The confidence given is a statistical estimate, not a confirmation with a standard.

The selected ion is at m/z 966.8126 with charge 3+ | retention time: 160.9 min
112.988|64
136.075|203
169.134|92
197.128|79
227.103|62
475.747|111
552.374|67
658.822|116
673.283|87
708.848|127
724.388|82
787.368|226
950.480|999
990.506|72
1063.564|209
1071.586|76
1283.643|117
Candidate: VPPPHLSPFVDNDAEGYIPEYAETIK
Confidence: 60%
Alternative assignments: anything else, 40%
Annotated peaks: 136.075 -> immonium Y | 169.134 -> a2 | 197.128 -> b2 | 227.103 -> internal-PE | 475.747 -> y8++ | 724.388 -> y6 | 950.480 -> y8 | 1063.564 -> y9 | 1071.586 -> b10 | 1283.643 -> y11

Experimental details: Protein digestion was performed with trypsin. MS used: Q Exactive.